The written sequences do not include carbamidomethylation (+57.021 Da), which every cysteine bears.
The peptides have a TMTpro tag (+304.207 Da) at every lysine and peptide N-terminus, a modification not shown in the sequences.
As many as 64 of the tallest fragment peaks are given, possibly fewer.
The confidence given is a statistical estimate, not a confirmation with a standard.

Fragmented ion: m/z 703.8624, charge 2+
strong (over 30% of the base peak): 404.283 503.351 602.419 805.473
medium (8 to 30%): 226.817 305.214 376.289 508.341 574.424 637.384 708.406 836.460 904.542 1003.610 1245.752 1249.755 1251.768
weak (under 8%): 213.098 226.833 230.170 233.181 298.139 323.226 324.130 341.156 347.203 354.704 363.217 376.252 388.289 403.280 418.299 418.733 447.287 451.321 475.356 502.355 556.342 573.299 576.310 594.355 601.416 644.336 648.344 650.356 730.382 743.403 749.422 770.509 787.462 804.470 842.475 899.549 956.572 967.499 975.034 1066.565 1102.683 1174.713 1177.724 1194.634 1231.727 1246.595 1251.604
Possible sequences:
1. AAFNQMVQGH (very likely)
Mods: only the fixed ones
Monoisotopic mass: 1405.7097 Da
Mass error: +0.4 ppm
Peptide ends: one end was not made by the enzyme
Stretches of unproven order: G9-H10
Ion assignments:
213.10  y2
305.21  tag ion
324.13  y3-NH3
341.16  y3
376.25  b1
447.29  b2
594.36  b3
708.41  b4
836.46  b5
967.50  b6
1066.57  b7
1194.63  b8

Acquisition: Digested with trypsin. Instrument = Orbitrap Fusion Lumos.